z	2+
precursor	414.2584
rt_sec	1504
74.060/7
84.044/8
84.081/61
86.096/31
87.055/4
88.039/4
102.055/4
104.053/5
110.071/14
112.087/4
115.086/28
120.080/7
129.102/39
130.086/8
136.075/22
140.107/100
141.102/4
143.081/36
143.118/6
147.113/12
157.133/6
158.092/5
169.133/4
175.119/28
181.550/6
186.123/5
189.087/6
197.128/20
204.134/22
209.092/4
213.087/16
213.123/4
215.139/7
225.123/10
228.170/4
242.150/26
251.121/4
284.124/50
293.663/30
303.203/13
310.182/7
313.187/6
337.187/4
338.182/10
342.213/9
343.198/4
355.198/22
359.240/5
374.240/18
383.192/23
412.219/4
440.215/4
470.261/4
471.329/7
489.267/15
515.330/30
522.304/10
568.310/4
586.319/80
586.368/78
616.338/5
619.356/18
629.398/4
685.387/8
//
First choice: GK(prop)AGVK(prop)R (fairly high)
Theoretical neutral mass: 826.5025 Da
Precursor mass error: -0.3 ppm
Explained intensity: 19%
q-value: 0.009
Source protein: Heterogeneous nuclear ribonucleoproteins C1/C2 (HNRNPC, P07910)
Taxon: Homo sapiens
Observed mass: 826.502 Da
Residues the ladder does not order: G1-K2, G4-V5
Peak labels: imm R-NH3 = 112.087; y1-NH3 = 158.092; y1 = 175.119; b2-NH3 = 225.123; b2 = 242.150; b3 = 313.187; y2-NH3 = 342.213; y2 = 359.240; y4 = 515.330; y5 = 586.368

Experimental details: Species in the dataset: Escherichia coli and Homo sapiens. Experimental condition: strain: A549; material: cells; treatment: 4% formaldehyde fixation; dose: 1 mM labeling reagent; time: 30 min labeling; medium: Ham's F-12K with 10% FBS. The peptides come from proteins digested with trypsin. Acquisition: HCD on Orbitrap Eclipse.